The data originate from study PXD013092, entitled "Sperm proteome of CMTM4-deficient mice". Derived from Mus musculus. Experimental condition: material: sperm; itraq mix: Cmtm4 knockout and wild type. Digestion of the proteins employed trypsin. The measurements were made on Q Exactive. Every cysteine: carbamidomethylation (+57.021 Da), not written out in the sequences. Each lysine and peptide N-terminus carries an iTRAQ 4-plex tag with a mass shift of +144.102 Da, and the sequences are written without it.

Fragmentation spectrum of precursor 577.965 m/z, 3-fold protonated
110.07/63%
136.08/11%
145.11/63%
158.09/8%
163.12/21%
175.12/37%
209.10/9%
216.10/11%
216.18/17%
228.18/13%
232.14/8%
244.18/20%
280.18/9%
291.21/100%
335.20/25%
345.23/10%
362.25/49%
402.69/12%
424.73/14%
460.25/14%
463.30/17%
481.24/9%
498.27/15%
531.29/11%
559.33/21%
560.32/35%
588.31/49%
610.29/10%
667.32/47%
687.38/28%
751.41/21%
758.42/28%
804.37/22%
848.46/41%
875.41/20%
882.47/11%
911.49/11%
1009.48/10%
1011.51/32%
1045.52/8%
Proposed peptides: {"SVEAGVAVAHGTYGNR": "firm, 99%"}
PTMs: only the fixed ones | Chemical formula: C71[13C]3H118N23[15N]O24 | Monoisotopic mass: 1730.8822 Da | Explained intensity: 49% | Cleavages seen: 11 of 15 | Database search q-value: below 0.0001 | Protein match: D-aminoacyl-tRNA deacylase 2 (Dtd2, Q8BHA3) | Position in protein: 136-151 | Precursor neutral mass: 1730.873 Da | Order taken from the database: V2-E3, T12-N15
Identified fragments:
m/z 110.07: immonium H
m/z 136.08: immonium Y
m/z 145.11: whole tag
m/z 158.09: y1-NH3
m/z 175.12: y1
m/z 232.14: b1
m/z 402.69: y7++
m/z 460.25: b3
m/z 531.29: b4
m/z 560.32: a5
m/z 588.31: b5
m/z 610.29: y5
m/z 667.32: y6
m/z 687.38: b6
m/z 758.42: b7
m/z 804.37: y7
m/z 875.41: y8
m/z 1045.52: y10